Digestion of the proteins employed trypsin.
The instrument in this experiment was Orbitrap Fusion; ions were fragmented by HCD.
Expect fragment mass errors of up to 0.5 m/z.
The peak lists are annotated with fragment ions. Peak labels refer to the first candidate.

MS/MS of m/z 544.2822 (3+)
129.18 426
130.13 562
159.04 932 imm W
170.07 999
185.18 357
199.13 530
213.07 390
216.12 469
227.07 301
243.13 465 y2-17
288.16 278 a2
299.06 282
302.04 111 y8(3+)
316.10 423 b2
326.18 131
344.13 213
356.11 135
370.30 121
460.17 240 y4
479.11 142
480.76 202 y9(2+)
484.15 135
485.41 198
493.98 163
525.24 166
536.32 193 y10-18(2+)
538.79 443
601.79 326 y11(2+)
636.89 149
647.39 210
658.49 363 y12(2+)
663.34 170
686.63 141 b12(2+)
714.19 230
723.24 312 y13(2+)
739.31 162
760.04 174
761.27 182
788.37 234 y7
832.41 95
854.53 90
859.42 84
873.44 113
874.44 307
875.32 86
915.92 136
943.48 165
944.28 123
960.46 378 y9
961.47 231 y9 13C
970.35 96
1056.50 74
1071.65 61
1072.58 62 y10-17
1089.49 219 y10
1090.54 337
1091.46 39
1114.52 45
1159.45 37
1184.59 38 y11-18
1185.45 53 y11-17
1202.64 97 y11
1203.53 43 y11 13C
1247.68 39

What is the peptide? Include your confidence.
WELIEGDAEKEALK
Confidence in the match: 0.99

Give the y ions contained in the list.
y4, y7, y8, y9, y10, y11, y12 and y13.

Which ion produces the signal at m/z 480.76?
The peak at m/z 480.76 is assigned to y9(2+), which represents the last 9 residues (GDAEKEALK), charge 2+.